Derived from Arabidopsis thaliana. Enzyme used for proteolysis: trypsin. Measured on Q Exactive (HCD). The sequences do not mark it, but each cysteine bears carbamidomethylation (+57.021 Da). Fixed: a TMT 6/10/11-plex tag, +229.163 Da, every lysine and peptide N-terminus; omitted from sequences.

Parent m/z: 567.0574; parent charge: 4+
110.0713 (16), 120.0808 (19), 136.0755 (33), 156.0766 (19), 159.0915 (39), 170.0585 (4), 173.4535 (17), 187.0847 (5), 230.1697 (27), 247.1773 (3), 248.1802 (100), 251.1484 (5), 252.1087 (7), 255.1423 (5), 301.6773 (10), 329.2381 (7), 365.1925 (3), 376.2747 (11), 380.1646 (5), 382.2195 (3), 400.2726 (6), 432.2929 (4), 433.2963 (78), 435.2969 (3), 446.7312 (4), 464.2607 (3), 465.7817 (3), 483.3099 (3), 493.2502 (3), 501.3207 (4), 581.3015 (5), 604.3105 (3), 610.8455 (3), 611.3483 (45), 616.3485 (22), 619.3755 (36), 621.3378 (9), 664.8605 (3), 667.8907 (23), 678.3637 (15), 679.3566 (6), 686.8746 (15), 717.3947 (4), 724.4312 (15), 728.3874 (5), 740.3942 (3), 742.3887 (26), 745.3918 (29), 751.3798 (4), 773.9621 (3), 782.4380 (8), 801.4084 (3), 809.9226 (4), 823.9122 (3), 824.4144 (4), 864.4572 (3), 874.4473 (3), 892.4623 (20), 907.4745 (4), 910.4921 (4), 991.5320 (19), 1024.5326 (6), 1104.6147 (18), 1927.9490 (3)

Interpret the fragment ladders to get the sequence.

With a charge of 4+, the precursor at m/z 567.0574 amounts to 2264.200 Da as a neutral molecule.

y series, C-terminal residue first, counted from water plus a proton (19.018):
y1 376.2747: +357.2569 = K(+229.16)
y2 433.2963: +57.0216 = G
y3 619.3755: +186.0792 = W
y4 782.4380: +163.0625 = Y
y5 910.4921: +128.0541 = Q
y6 1024.5326: +114.0405 = N
Subtracting the last y ion from MH+: 1240.68 = a gap (residues unknown)

With a proton (1.007) as the starting point, the b ladder from the N-terminus reads:
b1 329.2381: +328.2308 = V with the terminal +229.16
b2 400.2726: +71.0345 = A
b3 501.3207: +101.0481 = T
b4 616.3485: +115.0278 = D
b5 745.3918: +129.0433 = E
b6 892.4623: +147.0705 = F
b7 991.5320: +99.0697 = V
b8 1104.6147: +113.0827 = L/I

Given the precursor mass, the b ion at 1104.6147 and the y ion at 1024.5326 break bonds that are 137.07 apart: H

The spectrum is assigned to VATDEFVLHNQYWGK, calculated mass 2264.200 Da. Telling L from I takes more than these masses.

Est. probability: 0.99
Assignments: {"Imm-H": 110.0713, "Imm-F": 120.0808, "Imm-Y": 136.0755, "Imm-W": 159.0915, "tag ion": 230.1697, "int LH": 251.1484, "int HN": 252.1087, "y3-NH3++": 301.6773, "b1+": 329.2381, "int LHN": 365.1925, "y1+": 376.2747, "int HNQ": 380.1646, "b2+": 400.2726, "y2+": 433.2963, "int VLHN": 464.2607, "b3-H2O+": 483.3099, "int LHNQ": 493.2502, "b3+": 501.3207, "y7++": 581.3015, "b4+": 616.3485, "y3+": 619.3755, "b9++": 621.3378, "b10++": 678.3637, "a5+": 717.3947, "b11++": 742.3887, "b5+": 745.3918, "y4+": 782.4380, "b12++": 823.9122, "b12++ isotope": 824.4144, "b6-H2O+": 874.4473, "b6+": 892.4623, "y5+": 910.4921, "b7+": 991.5320, "y6+": 1024.5326, "b8+": 1104.6147}